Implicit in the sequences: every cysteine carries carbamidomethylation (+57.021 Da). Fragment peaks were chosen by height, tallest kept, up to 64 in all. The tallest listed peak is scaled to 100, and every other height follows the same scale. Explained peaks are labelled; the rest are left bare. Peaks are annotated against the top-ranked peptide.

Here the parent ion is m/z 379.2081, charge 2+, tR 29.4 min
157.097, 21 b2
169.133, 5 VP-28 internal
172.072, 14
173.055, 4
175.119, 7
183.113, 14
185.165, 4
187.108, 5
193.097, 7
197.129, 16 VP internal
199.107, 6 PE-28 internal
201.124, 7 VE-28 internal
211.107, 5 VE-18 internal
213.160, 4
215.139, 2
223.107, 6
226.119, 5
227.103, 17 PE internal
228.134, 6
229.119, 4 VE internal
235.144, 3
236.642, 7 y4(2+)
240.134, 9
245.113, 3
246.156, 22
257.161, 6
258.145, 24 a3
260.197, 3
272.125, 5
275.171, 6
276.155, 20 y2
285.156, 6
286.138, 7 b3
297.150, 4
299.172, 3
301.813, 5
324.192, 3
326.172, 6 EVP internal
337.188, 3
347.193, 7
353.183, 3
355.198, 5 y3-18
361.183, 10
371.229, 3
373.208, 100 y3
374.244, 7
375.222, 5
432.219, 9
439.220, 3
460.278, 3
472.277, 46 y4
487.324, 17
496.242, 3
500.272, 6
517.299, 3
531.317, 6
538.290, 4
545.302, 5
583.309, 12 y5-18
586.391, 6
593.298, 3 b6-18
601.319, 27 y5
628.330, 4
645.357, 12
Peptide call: GVEVPEK
Posterior probability: 90%
Competing matches: -
Share of listed intensity explained: 55%
Bonds covered: 4 of 6
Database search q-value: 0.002
Order taken from the database: G1-V2, E6-K7

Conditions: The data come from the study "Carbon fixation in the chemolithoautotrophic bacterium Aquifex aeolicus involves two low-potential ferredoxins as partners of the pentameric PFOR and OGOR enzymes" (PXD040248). In terms of species, the sample is from Aquifex aeolicus. Shotgun proteomic profiling of the chemolithoautotrophic hyperthermophile Aquifex aeolicus grown on hydrogen, thiosulfate and CO2, to check which carbon fixation enzymes (reverse TCA cycle, putative Wood-Ljungdahl-like pathway) are produced. These two runs are duplicate total-protein extracts prepared with the S-Trap method; there is no experimental contrast. Sample details: strain: VF5; material: cells; medium: SME mineral medium with thiosulfate under H2/CO2; time: late exponential phase; extract: total protein extract (5% SDS), S-Trap digestion. Proteolytic enzyme: trypsin. The spectra come from Q Exactive, and fragmentation was by HCD.